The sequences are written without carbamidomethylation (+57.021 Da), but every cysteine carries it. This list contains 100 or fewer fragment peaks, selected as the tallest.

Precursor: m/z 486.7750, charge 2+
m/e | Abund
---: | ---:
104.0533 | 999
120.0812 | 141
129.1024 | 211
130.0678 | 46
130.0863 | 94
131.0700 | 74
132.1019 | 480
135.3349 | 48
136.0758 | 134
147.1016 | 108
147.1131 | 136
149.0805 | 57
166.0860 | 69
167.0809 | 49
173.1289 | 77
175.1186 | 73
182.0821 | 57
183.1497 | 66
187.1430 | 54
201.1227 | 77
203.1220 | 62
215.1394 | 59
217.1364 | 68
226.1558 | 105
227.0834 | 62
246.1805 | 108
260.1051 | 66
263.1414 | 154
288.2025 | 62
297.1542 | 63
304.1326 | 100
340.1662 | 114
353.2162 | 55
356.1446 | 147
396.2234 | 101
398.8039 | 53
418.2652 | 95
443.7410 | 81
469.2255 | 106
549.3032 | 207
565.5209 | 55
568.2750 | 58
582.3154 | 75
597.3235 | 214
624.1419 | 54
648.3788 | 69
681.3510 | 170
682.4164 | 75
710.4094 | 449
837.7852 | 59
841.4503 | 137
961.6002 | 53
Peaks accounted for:
y1	132.1019
y2	263.1414
b2	226.1558
b5	597.3235
b6	710.4094
b7	841.4503
a6	682.4164
int. PEE	356.1446
int. PEELL	582.3154
imm(M)	104.0533
Candidate: KPEELLML, fairly confident
Modifications: none; Elemental formula: C44H77N9O13S; Precursor error: -0.7 ppm; Bond coverage: 4 of 7; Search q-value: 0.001

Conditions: Digested with trypsin. Acquired on Q Exactive HF with HCD.